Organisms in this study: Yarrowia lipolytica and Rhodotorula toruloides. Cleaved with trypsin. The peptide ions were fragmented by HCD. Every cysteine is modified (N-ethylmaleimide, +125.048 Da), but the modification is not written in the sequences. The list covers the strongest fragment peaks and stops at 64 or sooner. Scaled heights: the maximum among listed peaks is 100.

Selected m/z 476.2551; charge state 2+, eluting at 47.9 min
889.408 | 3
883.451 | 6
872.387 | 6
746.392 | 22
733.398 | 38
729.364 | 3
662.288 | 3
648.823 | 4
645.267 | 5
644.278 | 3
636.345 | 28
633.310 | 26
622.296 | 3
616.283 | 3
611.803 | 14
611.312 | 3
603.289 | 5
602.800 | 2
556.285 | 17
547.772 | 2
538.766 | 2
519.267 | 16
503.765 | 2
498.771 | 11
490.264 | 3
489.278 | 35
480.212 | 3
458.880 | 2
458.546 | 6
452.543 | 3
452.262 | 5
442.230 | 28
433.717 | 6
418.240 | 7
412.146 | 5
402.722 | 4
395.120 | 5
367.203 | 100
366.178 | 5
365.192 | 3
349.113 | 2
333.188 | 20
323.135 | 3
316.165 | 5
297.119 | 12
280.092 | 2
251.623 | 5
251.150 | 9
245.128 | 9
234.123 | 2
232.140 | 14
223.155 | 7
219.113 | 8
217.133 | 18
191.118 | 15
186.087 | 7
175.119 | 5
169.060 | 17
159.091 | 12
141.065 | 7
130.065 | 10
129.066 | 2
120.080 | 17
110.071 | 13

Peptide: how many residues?
9 residues in total.

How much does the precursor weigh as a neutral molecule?
It is 950.496 Da, since (m/z − 1.00728) × 2 gives that value.

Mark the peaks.
ion	m/z
imm. F	120.08
y1	175.12
a2	191.12
b2	219.11
b3	316.17
y7²⁺	367.20
y8²⁺	402.72
y4	418.24
y5	489.28
b6-H2O	603.29
y6	636.35
y7	733.40

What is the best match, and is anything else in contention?
FAPFASGVR [very high, 98%]
Probable second peptide in the scan: EGQDIHINWTGR (3+, m/z 475.90): y2 232.14, y3 333.19, y4 519.27, y5 633.31, y6 746.39, y7 883.45